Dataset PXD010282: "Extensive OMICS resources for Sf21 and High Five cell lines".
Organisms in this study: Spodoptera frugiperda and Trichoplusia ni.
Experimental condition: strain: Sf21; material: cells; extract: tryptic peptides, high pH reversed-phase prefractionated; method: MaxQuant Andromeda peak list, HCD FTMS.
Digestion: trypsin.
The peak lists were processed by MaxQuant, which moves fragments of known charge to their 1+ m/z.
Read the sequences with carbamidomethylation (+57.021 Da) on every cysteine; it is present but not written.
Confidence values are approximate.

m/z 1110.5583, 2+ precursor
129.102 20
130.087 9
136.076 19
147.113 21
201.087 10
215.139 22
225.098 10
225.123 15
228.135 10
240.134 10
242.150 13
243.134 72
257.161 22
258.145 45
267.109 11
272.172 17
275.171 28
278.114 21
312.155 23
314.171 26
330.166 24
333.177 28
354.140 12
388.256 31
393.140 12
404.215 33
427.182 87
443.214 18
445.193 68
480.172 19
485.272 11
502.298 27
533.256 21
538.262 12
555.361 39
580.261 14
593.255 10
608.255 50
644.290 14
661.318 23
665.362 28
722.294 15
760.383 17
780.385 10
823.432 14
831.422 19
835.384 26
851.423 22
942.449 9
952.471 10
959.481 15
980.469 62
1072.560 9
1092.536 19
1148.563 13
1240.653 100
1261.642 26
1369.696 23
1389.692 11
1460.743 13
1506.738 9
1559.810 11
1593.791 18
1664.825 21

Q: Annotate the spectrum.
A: 147.113 = y1, 333.177 = y3, 404.215 = y4, 533.256 = y5, 661.318 = y6, 760.383 = y7, 831.422 = y8, 959.481 = y9, 1072.560 = y10, 1240.653 = y12, 1369.696 = y13, 1593.791 = y15, 1664.825 = y16, 243.134 = b2, 314.171 = b3, 443.214 = b4, 851.423 = b8, 980.469 = b9, 1148.563 = b11, 1261.642 = b12, 1389.692 = b13, 1460.743 = b14, 1559.810 = b15, 129.102 = y1-H2O, 130.087 = y1-NH3, 258.145 = y2-H2O, 644.290 = y6-NH3, 942.449 = y9-NH3, 225.123 = b2-H2O, 215.139 = a2, 823.432 = a8, 952.471 = a9, 201.087 = internal EA, 225.098 = internal SH, 228.135 = internal VQ, 242.150 = internal IQ, 267.109 = internal HE, 354.140 = internal SHE

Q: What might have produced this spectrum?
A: LEAELASHEPAIQAVQEAGEK [confident, 99%]

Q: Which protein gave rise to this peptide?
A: Spectrin alpha chain isoform X1 (LOC118262349, A0A9R0DVP7, Spodoptera frugiperda), residues 1782 to 1802; it is shared, with other genes numbering 1.

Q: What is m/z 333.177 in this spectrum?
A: m/z 333.177 is labelled y3, which refers to the last 3 residues (GEK), charge 1+.

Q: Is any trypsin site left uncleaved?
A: No, none.